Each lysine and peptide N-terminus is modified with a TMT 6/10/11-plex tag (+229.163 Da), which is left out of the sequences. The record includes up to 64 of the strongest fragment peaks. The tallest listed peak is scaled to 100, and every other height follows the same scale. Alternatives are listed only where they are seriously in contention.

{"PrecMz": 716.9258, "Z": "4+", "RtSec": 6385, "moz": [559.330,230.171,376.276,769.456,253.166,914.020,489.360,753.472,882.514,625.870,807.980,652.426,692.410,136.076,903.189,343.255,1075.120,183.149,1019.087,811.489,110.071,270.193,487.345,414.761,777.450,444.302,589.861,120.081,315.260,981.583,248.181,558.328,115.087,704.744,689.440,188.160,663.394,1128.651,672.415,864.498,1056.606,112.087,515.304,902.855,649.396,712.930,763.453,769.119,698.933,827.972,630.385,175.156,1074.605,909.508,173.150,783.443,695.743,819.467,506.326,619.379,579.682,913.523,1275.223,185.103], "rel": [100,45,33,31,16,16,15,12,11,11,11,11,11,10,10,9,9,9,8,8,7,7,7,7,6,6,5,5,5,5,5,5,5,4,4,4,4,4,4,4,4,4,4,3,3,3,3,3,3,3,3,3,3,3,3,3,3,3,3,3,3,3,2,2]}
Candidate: LTDIRPIPDKEFVETYIK
Probability: 99%
Alternatives: nothing close
Monoisotopic mass: 2863.6668 Da | Matched intensity: 70% | From protein: Syndetin (VPS50, Q96JG6) | Residues: 891-908 | Precursor neutral mass: 2863.674 Da
Annotation: 112.087 imm R-NH3, 120.081 imm F, 136.076 imm Y, 230.171 cleaved tag, 270.193 int(IR), 315.260 a1, 343.255 b1, 376.276 y1, 414.761 b5(2+), 444.302 b2, 489.360 y2, 559.330 b3, 579.682 b11(3+), 625.870 b9(2+), 652.426 y3, 672.415 b4, 704.744 b14(3+), 753.472 y4, 769.456 y15(3+), 807.980 y9(2+), 811.489 b5-NH3, 864.498 y5-H2O, 882.514 y5, 914.020 y11(2+), 981.583 y6, 1019.087 y13(2+), 1056.606 b14(2+), 1128.651 y7

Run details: The sample derives from Homo sapiens. The sample: strain: HUDEP2; material: cells; mixed conditions: wild type and HBB knockout. Cleavage enzyme: trypsin. Instrument: LTQ Orbitrap, HCD.